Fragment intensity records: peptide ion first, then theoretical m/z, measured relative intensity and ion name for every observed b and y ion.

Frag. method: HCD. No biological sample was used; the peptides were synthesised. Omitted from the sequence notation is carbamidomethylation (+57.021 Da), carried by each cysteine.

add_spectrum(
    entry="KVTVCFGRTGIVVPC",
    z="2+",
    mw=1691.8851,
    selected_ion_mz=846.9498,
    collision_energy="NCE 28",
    peaks=[(179.048,14,"y1"),(228.171,3,"b2"),(276.101,100,"y2"),(329.218,2,"b3"),(375.170,8,"y3"),(428.287,2,"b4"),(553.792,3,"b10^2"),(610.334,12,"b11^2"),(659.869,34,"b12^2"),(709.403,32,"b13^2"),(757.929,3,"b14^2"),(958.514,2,"y9"),(1105.582,3,"y10"),(1106.578,1,"b10"),(1219.662,3,"b11"),(1265.613,6,"y11"),(1318.730,8,"b12"),(1364.681,2,"y12"),(1417.798,34,"b13"),(1465.729,6,"y13"),(1564.797,2,"y14")]
)

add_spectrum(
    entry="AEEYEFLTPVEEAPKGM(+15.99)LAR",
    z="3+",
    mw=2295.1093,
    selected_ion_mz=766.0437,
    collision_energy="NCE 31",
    peaks=[(175.119,10,"y1"),(201.087,74,"b2"),(330.130,52,"b3"),(394.726,2,"y7^2"),(430.245,1,"y8^2"),(493.193,10,"b4"),(494.766,5,"y9^2"),(559.287,6,"y10^2"),(563.297,6,"y5"),(608.821,6,"y11^2"),(622.235,5,"b5"),(657.348,100,"y12^2"),(707.872,70,"y13^2"),(764.414,24,"y14^2"),(788.445,33,"y7"),(837.948,28,"y15^2"),(859.482,12,"y8"),(902.469,14,"y16^2"),(984.001,11,"y17^2"),(988.524,12,"y9"),(1048.522,3,"y18^2"),(1117.567,11,"y10"),(1216.635,5,"y11"),(1313.688,38,"y12"),(1414.736,8,"y13")]
)

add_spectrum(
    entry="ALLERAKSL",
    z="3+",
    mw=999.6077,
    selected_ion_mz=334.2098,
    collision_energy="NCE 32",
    peaks=[(132.102,36,"y1"),(185.128,11,"b2"),(219.134,33,"y2"),(287.687,3,"y5^2"),(347.229,4,"y3"),(352.208,19,"y6^2"),(408.751,26,"y7^2"),(418.266,2,"y4"),(465.293,2,"y8^2"),(574.367,17,"y5"),(583.356,2,"b5"),(703.410,100,"y6"),(816.494,38,"y7")]
)

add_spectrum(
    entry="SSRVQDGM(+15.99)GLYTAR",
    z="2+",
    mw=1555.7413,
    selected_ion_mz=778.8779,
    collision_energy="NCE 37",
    peaks=[(175.071,10,"b2"),(175.119,49,"y1"),(246.156,17,"y2"),(331.172,25,"b3"),(347.204,10,"y3"),(430.241,5,"b4"),(467.706,4,"b9^2"),(510.267,10,"y4"),(558.299,6,"b5"),(623.351,4,"y5"),(656.304,4,"b12^2"),(673.326,100,"b6"),(680.373,24,"y6"),(730.348,4,"b7"),(735.362,4,"y13^2"),(884.429,8,"y8"),(1047.489,8,"b10"),(1127.515,4,"y10")]
)

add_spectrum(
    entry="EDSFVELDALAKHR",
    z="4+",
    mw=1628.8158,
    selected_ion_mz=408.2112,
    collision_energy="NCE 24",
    peaks=[(175.119,7,"y1"),(245.077,4,"b2"),(256.159,2,"y4^2"),(308.519,7,"y8^3"),(312.178,9,"y2"),(312.701,7,"y5^2"),(332.109,12,"b3"),(348.219,21,"y6^2"),(384.556,2,"y10^3"),(405.733,59,"y7^2"),(440.273,8,"y3"),(462.275,94,"y8^2"),(479.177,21,"b4"),(511.310,17,"y4"),(526.796,100,"y9^2"),(576.330,5,"y10^2"),(578.246,8,"b5"),(624.394,6,"y5"),(695.431,3,"y6"),(707.288,2,"b6"),(810.458,5,"y7")]
)

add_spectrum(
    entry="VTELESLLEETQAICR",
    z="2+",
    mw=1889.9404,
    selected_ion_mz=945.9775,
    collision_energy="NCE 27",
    peaks=[(175.119,7,"y1"),(201.123,6,"b2"),(330.166,21,"b3"),(335.150,34,"y2"),(443.250,15,"b4"),(448.234,18,"y3"),(519.271,27,"y4"),(572.293,15,"b5"),(647.329,19,"y5"),(659.325,7,"b6"),(660.335,2,"y11^2"),(748.377,34,"y6"),(772.409,19,"b7"),(781.398,1,"y13^2"),(877.420,49,"y7"),(885.493,12,"b8"),(1006.462,99,"y8"),(1014.535,6,"b9"),(1119.546,100,"y9"),(1143.578,3,"b10"),(1232.630,27,"y10"),(1244.626,2,"b11"),(1319.662,56,"y11"),(1443.721,5,"b13"),(1448.705,29,"y12"),(1561.789,8,"y13"),(1690.832,3,"y14")]
)

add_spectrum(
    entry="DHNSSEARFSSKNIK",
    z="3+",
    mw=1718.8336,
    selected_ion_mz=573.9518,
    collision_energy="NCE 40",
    peaks=[(147.113,53,"y1"),(253.093,100,"b2"),(260.197,15,"y2"),(367.136,11,"b3"),(374.240,6,"y3"),(454.168,3,"b4"),(525.806,7,"y9^2"),(673.808,8,"b12^2"),(677.360,15,"y12^2"),(730.829,6,"b13^2"),(734.381,19,"y13^2")]
)

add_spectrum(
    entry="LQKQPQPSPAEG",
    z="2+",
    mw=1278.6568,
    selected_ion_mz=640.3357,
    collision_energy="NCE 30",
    peaks=[(205.082,13,"y2"),(242.150,54,"b2"),(370.245,11,"b3"),(373.172,100,"y4"),(498.303,50,"b4"),(538.298,10,"b10^2"),(557.257,67,"y6"),(602.820,9,"b11^2"),(723.415,34,"b6"),(782.368,43,"y8"),(907.500,29,"b8"),(1038.521,82,"y10")]
)

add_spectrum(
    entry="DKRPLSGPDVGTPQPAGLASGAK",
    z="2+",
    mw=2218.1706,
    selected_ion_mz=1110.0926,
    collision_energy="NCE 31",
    peaks=[(275.171,13,"y3"),(362.203,40,"y4"),(400.230,20,"b3"),(433.241,33,"y5"),(546.325,7,"y6"),(603.346,27,"y7"),(771.436,73,"y9"),(837.434,7,"b17^2"),(851.473,13,"b8"),(893.976,7,"b18^2"),(929.495,13,"b19^2"),(966.500,67,"b9"),(996.547,40,"y11"),(1037.040,13,"b22^2"),(1052.579,100,"y22^2"),(1065.569,13,"b10"),(1122.590,7,"b11"),(1154.616,13,"y13"),(1223.638,27,"b12"),(1253.685,33,"y14"),(1448.749,47,"b14"),(1616.839,7,"b16"),(1819.955,7,"y20"),(1857.982,7,"b19")]
)

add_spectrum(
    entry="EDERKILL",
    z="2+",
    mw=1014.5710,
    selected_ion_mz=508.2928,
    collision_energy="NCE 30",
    peaks=[(132.102,20,"y1"),(245.077,7,"b2"),(245.186,66,"y2"),(321.737,5,"y5^2"),(374.119,2,"b3"),(386.203,33,"b6^2"),(386.258,100,"y6^2"),(442.745,84,"b7^2"),(443.771,19,"y7^2"),(486.365,2,"y4"),(530.221,4,"b4"),(642.466,8,"y5"),(658.315,41,"b5"),(771.400,72,"b6"),(884.484,17,"b7"),(886.536,6,"y7")]
)

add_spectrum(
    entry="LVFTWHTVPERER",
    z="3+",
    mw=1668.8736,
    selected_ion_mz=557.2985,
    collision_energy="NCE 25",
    peaks=[(213.160,16,"b2"),(360.228,2,"b3"),(443.741,3,"y7^2"),(461.276,1,"b4"),(512.270,7,"y8^2"),(605.310,9,"y9^2"),(605.816,6,"b10^2"),(655.834,18,"y10^2"),(729.368,100,"y11^2"),(778.902,11,"y12^2")]
)